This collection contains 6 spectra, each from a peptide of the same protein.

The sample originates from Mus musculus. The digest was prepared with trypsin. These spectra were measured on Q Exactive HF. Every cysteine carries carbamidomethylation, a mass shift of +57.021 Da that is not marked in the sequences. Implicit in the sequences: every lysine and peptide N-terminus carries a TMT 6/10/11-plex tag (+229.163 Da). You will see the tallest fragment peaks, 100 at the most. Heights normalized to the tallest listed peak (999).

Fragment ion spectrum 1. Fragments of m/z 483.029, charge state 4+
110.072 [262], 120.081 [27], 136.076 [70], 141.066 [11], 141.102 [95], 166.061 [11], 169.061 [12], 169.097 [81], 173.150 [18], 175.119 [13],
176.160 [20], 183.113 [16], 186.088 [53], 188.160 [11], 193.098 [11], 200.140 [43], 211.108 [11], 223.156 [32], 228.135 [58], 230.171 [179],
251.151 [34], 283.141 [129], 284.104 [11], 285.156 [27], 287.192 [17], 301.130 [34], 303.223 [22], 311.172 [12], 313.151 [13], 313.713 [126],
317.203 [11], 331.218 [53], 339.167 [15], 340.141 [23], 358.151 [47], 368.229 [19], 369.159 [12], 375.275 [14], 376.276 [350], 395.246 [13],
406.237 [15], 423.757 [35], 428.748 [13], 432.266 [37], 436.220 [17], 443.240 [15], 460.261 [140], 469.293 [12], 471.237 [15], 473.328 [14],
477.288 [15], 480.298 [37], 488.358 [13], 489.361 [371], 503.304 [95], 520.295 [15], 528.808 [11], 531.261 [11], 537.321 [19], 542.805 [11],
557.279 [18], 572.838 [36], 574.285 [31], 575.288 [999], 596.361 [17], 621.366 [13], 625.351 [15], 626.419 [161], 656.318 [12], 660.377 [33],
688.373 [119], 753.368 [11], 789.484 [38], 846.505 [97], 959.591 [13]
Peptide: TEDLPANLGYHLK - 99%
Labelled peaks:
| m/z | ion |
|---|---|
| 376.28 | y1+ |
| 489.36 | y2+ |
| 626.42 | y3+ |
| 313.71 | y3++ |
| 789.48 | y4+ |
| 395.25 | y4++ |
| 846.51 | y5+ |
| 423.76 | y5++ |
| 959.59 | y6+ |
| 480.30 | y6++ |
| 537.32 | y7++ |
| 572.84 | y8++ |
| 621.37 | y9++ |
| 331.22 | b1+ |
| 460.26 | b2+ |
| 575.29 | b3+ |
| 688.37 | b4+ |
| 528.81 | y7-NH3++ |
| 557.28 | b3-H2O+ |
| 303.22 | a1+ |
| 432.27 | a2+ |
| 660.38 | a4+ |
| 141.10 | internal PA-CO |
| 169.10 | internal PA |
| 186.09 | internal AN |
| 200.14 | internal NL-CO |
| 223.16 | internal HL-CO |
| 228.14 | internal NL |
| 251.15 | internal HL |
| 283.14 | internal PAN |
| 285.16 | internal NLG |
| 301.13 | internal YH |
| 358.15 | internal GYH |
| 471.24 | internal LGYH |
| 110.07 | imm. H |
| 136.08 | imm. Y |
| 230.17 | tag ion |

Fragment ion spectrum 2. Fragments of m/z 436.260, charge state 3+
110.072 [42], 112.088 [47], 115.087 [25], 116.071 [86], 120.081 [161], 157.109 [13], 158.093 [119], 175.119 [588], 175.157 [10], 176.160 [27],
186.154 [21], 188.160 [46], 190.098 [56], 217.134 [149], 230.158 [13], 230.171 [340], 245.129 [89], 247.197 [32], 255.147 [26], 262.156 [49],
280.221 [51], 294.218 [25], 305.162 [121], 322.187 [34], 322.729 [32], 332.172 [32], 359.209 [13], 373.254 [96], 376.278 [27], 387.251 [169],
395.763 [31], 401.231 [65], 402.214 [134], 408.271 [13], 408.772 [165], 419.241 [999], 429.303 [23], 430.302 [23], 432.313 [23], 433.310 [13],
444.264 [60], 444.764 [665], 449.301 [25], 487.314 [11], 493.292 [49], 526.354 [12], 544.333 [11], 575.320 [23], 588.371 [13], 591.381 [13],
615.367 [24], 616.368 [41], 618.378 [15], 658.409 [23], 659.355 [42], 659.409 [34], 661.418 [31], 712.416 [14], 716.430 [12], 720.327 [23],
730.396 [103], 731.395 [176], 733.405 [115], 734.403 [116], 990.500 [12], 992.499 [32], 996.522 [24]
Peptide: KGEDPFR - 90%
Labelled peaks:
| m/z | ion |
|---|---|
| 175.12 | y1+ |
| 322.19 | y2+ |
| 419.24 | y3+ |
| 720.33 | y6+ |
| 294.22 | b1++ |
| 322.73 | b2++ |
| 387.25 | b3++ |
| 444.76 | b4++ |
| 493.29 | b5++ |
| 157.11 | y1-H2O+ |
| 158.09 | y1-NH3+ |
| 305.16 | y2-NH3+ |
| 401.23 | y3-H2O+ |
| 402.21 | y3-NH3+ |
| 217.13 | internal PF-CO |
| 245.13 | internal PF |
| 112.09 | imm. R-NH3 |
| 120.08 | imm. F |
| 230.17 | tag ion |

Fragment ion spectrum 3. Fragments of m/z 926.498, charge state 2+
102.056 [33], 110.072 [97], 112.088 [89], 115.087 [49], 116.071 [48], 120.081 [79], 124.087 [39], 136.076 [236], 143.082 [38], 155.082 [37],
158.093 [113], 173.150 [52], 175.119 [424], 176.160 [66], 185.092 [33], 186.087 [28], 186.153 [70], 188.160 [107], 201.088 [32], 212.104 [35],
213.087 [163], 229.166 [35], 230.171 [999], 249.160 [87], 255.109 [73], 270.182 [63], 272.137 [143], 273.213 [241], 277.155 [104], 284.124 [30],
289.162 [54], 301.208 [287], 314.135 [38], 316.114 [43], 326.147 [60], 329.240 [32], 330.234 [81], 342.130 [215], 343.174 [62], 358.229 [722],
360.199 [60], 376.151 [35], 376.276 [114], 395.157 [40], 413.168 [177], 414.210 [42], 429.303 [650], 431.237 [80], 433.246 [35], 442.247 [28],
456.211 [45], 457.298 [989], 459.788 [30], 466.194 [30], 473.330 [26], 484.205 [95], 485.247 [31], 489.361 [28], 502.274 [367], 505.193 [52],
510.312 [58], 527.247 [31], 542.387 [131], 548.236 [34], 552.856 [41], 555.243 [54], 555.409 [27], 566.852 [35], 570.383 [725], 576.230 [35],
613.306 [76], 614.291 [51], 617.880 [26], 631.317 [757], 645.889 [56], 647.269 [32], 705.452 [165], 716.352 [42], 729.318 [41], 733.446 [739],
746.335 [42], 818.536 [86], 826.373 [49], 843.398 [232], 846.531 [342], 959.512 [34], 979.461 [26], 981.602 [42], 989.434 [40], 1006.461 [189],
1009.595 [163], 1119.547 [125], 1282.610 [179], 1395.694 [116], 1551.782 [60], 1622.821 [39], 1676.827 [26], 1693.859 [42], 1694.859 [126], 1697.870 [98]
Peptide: AGVIYIYPDEAAANR - 99%
Labelled peaks:
| m/z | ion |
|---|---|
| 175.12 | y1+ |
| 289.16 | y2+ |
| 360.20 | y3+ |
| 431.24 | y4+ |
| 502.27 | y5+ |
| 631.32 | y6+ |
| 843.40 | y8+ |
| 1006.46 | y9+ |
| 1119.55 | y10+ |
| 1282.61 | y11+ |
| 1395.69 | y12+ |
| 1551.78 | y14+ |
| 301.21 | b1+ |
| 358.23 | b2+ |
| 457.30 | b3+ |
| 570.38 | b4+ |
| 733.45 | b5+ |
| 846.53 | b6+ |
| 1009.60 | b7+ |
| 158.09 | y1-NH3+ |
| 272.14 | y2-NH3+ |
| 343.17 | y3-NH3+ |
| 414.21 | y4-NH3+ |
| 485.25 | y5-NH3+ |
| 613.31 | y6-H2O+ |
| 614.29 | y6-NH3+ |
| 729.32 | y7-NH3+ |
| 826.37 | y8-NH3+ |
| 989.43 | y9-NH3+ |
| 273.21 | a1+ |
| 330.23 | a2+ |
| 429.30 | a3+ |
| 542.39 | a4+ |
| 705.45 | a5+ |
| 818.54 | a6+ |
| 981.60 | a7+ |
| 115.09 | internal AA-CO |
| 143.08 | internal AA |
| 185.09 | internal PD-CO |
| 186.09 | internal AN |
| 201.09 | internal EA |
| 213.09 | internal PD |
| 249.16 | internal IY-CO |
| 270.18 | internal GVI |
| 277.16 | internal IY |
| 316.11 | internal DEA |
| 342.13 | internal PDE |
| 376.15 | internal YPD |
| 413.17 | internal PDEA |
| 433.25 | internal GVIY |
| 484.21 | internal PDEAA |
| 505.19 | internal YPDE |
| 555.24 | internal PDEAAA |
| 102.06 | imm. E |
| 112.09 | imm. R-NH3 |
| 136.08 | imm. Y |
| 230.17 | tag ion |

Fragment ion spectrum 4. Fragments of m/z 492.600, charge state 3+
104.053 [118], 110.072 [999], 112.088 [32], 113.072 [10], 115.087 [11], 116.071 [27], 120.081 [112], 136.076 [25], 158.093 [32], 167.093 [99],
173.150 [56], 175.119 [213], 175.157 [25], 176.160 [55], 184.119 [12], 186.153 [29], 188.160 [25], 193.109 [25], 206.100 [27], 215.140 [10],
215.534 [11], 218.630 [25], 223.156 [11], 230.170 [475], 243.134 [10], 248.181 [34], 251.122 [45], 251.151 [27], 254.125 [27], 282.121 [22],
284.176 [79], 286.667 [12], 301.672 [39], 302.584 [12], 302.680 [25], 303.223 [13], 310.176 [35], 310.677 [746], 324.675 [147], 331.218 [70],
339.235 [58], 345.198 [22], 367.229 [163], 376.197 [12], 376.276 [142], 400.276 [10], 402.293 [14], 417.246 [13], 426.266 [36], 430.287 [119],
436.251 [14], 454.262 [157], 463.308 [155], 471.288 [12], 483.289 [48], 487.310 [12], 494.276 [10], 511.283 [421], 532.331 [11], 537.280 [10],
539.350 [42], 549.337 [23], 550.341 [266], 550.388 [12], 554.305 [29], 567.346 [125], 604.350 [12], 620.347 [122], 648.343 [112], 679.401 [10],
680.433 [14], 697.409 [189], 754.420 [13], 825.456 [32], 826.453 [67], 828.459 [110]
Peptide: HSGHMFSSK - 99%
Labelled peaks:
| m/z | ion |
|---|---|
| 376.28 | y1+ |
| 463.31 | y2+ |
| 550.34 | y3+ |
| 697.41 | y4+ |
| 367.23 | b1+ |
| 184.12 | b1++ |
| 454.26 | b2+ |
| 511.28 | b3+ |
| 648.34 | b4+ |
| 324.68 | b4++ |
| 532.33 | y3-H2O+ |
| 679.40 | y4-H2O+ |
| 436.25 | b2-H2O+ |
| 218.63 | b2-H2O++ |
| 339.24 | a1+ |
| 426.27 | a2+ |
| 483.29 | a3+ |
| 620.35 | a4+ |
| 282.12 | internal SGH |
| 104.05 | imm. M |
| 110.07 | imm. H |
| 120.08 | imm. F |
| 230.17 | tag ion |

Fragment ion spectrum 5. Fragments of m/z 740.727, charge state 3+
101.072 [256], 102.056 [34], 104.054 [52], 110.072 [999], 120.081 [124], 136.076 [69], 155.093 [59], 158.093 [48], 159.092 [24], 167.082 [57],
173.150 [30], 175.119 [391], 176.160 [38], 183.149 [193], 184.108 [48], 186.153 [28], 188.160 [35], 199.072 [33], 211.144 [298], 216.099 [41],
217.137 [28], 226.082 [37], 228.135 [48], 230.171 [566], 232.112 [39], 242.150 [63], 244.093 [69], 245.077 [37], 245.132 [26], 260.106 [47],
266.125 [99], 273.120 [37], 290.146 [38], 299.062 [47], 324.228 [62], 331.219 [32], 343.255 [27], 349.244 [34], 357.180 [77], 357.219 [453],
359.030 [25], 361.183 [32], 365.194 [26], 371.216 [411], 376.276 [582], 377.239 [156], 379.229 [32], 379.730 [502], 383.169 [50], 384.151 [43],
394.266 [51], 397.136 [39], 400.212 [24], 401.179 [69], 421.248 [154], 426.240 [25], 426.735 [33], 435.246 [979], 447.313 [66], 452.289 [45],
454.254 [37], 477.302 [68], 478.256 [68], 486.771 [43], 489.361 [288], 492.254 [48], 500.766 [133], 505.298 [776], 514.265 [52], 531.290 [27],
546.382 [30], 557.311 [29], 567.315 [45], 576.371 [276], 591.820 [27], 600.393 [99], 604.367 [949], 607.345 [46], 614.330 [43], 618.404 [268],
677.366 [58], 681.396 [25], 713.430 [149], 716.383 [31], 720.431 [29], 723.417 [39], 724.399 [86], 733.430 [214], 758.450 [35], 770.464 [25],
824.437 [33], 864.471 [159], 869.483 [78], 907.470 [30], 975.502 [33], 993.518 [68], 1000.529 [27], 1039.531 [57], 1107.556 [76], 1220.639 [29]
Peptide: FQVHQMLNEMDELK - 99%
Labelled peaks:
| m/z | ion |
|---|---|
| 376.28 | y1+ |
| 489.36 | y2+ |
| 618.40 | y3+ |
| 733.43 | y4+ |
| 864.47 | y5+ |
| 993.52 | y6+ |
| 1107.56 | y7+ |
| 1220.64 | y8+ |
| 377.24 | b1+ |
| 505.30 | b2+ |
| 604.37 | b3+ |
| 371.22 | b4++ |
| 869.48 | b5+ |
| 435.25 | b5++ |
| 1000.53 | b6+ |
| 500.77 | b6++ |
| 557.31 | b7++ |
| 614.33 | b8++ |
| 600.39 | y3-H2O+ |
| 975.50 | y6-H2O+ |
| 723.42 | b4-H2O+ |
| 724.40 | b4-NH3+ |
| 426.24 | b5-H2O++ |
| 426.74 | b5-NH3++ |
| 492.25 | b6-NH3++ |
| 349.24 | a1+ |
| 477.30 | a2+ |
| 576.37 | a3+ |
| 216.10 | internal NE-CO |
| 217.14 | internal ML-CO |
| 226.08 | internal NE-H2O |
| 228.14 | internal QV |
| 232.11 | internal QM-CO |
| 244.09 | internal NE |
| 245.08 | internal DE |
| 245.13 | internal ML |
| 260.11 | internal QM |
| 266.13 | internal HQ |
| 357.18 | internal LNE |
| 365.19 | internal QVH |
| 101.07 | imm. Q |
| 102.06 | imm. E |
| 104.05 | imm. M |
| 110.07 | imm. H |
| 120.08 | imm. F |
| 230.17 | tag ion |

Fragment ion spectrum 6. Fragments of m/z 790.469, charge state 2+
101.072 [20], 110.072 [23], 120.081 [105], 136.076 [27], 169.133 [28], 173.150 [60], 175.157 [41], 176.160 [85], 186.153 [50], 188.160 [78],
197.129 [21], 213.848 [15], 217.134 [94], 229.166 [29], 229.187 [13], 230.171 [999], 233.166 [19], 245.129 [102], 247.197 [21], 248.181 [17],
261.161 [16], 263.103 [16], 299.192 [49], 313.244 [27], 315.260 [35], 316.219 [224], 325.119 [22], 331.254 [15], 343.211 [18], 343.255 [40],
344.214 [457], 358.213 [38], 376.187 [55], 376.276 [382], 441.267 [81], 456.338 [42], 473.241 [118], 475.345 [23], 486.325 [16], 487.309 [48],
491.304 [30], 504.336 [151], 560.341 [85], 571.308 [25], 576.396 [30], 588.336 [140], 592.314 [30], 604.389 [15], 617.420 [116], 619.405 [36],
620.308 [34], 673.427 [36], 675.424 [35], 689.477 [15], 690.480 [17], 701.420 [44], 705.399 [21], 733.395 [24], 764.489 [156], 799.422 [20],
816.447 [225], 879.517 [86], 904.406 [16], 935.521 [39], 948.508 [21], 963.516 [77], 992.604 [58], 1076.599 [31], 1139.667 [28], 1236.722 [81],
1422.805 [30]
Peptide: NPFLDFLQK - 99%
Labelled peaks:
| m/z | ion |
|---|---|
| 376.28 | y1+ |
| 504.34 | y2+ |
| 617.42 | y3+ |
| 764.49 | y4+ |
| 879.52 | y5+ |
| 992.60 | y6+ |
| 1139.67 | y7+ |
| 1236.72 | y8+ |
| 344.21 | b1+ |
| 441.27 | b2+ |
| 588.34 | b3+ |
| 701.42 | b4+ |
| 816.45 | b5+ |
| 963.52 | b6+ |
| 1076.60 | b7+ |
| 486.33 | y2-H2O+ |
| 487.31 | y2-NH3+ |
| 571.31 | b3-NH3+ |
| 799.42 | b5-NH3+ |
| 316.22 | a1+ |
| 560.34 | a3+ |
| 673.43 | a4+ |
| 935.52 | a6+ |
| 217.13 | internal PF-CO |
| 233.17 | internal FL-CO |
| 245.13 | internal PF |
| 261.16 | internal FL |
| 263.10 | internal DF |
| 358.21 | internal PFL |
| 376.19 | internal FLD |
| 473.24 | internal PFLD |
| 620.31 | internal PFLDF |
| 733.40 | internal PFLDFL |
| 101.07 | imm. Q |
| 120.08 | imm. F |
| 230.17 | tag ion |

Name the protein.
AMP deaminase 1 (Ampd1, Q3V1D3).

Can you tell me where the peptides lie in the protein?
KGEDPFR (188-194), TEDLPANLGYHLK (195-207), AGVIYIYPDEAAANR (210-224), FQVHQMLNEMDELK (269-282), HSGHMFSSK (516-524), NPFLDFLQK (630-638).

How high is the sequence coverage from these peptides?
Covered: 67 of 745 residues = 9%.